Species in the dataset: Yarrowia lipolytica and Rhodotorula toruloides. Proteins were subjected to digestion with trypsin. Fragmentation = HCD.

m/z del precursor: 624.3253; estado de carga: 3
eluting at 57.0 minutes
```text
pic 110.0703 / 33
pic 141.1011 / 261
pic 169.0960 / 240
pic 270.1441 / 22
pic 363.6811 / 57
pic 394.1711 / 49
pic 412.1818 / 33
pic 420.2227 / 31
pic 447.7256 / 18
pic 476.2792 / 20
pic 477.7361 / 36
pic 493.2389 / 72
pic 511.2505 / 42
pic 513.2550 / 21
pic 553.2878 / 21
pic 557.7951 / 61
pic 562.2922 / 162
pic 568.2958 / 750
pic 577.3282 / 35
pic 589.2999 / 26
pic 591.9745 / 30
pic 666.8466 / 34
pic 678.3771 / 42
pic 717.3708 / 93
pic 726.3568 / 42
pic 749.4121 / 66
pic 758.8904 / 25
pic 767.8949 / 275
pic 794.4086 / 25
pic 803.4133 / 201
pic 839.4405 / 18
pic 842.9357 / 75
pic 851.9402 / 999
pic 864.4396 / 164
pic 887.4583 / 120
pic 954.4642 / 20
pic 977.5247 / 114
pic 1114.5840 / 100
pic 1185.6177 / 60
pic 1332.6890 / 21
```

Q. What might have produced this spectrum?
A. PAPATTFAHLDATTTLSR [0.99]

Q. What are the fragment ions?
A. {"y(4)": 476.2792, "y(5)": 577.3282, "y(6)": 678.3771, "y(7)": 749.4121, "y(8)": 864.4396, "y(9)": 977.5247, "y(10)": 1114.5840, "y(10) 2+": 557.7951, "y(11)": 1185.6177, "y(12)": 1332.6890, "y(12) 2+": 666.8466, "y(13) 2+": 717.3708, "y(14) 2+": 767.8949, "y(15) 2+": 803.4133, "y(16) 2+": 851.9402, "y(16) 3+": 568.2958, "y(17) 2+": 887.4583, "y(17) 3+": 591.9745, "b(2)": 169.0960, "b(9) 2+": 447.7256, "y(14)-H2O 2+": 758.8904, "y(15)-H2O 2+": 794.4086, "y(16)-H2O 2+": 842.9357, "b(5)-H2O": 420.2227, "a(2)": 141.1011, "PAT internal": 270.1441, "PATTFA internal": 589.2999, "immonium H": 110.0703}